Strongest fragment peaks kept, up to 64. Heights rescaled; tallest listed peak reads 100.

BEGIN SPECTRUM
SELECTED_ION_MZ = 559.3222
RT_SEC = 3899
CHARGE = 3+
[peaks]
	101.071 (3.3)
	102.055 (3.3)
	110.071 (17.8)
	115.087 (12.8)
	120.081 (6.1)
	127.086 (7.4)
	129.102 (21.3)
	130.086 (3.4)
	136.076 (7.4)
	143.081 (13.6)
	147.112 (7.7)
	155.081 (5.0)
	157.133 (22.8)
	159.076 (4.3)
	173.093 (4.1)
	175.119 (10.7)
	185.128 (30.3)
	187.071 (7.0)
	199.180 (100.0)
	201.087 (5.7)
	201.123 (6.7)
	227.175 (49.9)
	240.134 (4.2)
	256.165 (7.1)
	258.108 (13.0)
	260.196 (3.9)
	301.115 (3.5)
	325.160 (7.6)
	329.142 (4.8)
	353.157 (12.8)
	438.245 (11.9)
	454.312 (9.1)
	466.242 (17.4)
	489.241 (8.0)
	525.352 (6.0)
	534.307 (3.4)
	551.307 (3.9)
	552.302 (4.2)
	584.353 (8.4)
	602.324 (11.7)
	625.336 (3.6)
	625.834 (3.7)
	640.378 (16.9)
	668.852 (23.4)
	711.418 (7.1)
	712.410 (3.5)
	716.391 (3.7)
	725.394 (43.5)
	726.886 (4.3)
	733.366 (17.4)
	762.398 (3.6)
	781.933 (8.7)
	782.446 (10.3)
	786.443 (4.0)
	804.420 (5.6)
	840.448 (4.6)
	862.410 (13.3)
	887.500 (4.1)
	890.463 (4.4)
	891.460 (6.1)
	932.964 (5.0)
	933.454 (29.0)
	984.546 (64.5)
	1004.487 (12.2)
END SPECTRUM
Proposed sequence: LLISGAHPTTTPAQIR [confident]
Modified residues: none
Molecular formula: C74H126N22O22
Intensity explained: 47%
Cleavages seen: 9 of 15
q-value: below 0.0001
Residues whose order the peaks leave open: G5-H7, P12-I15
What each peak is: 199.180 -> a2, 984.546 -> y9, 227.175 -> b2, 725.394 -> y14^2, 668.852 -> y13^2, 110.071 -> H immonium, 353.157 -> int. SGAH, 175.119 -> y1, 781.933 -> y15^2, 584.353 -> y5, 201.123 -> int. IS, 552.302 -> y10-H2O^2, 887.500 -> y8, 786.443 -> y7, 625.834 -> y12^2 iso1, 716.391 -> y14-H2O^2, 625.336 -> y12^2, 101.071 -> Q immonium
Apparently also in the isolation window: LAAEMLENAR/2 at m/z 559.28, with 185.128 -> b2, 256.165 -> b3, 489.241 -> y4, 602.324 -> y5, 733.366 -> y6, 862.410 -> y7, 1004.487 -> y9

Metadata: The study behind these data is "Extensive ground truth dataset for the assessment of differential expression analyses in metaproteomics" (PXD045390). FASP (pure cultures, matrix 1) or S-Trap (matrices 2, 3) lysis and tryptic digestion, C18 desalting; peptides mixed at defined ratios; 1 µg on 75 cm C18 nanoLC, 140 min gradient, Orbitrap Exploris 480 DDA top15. Proteins were subjected to digestion with trypsin. The mass spectrometer used was Orbitrap Exploris 480, with HCD as the fragmentation method.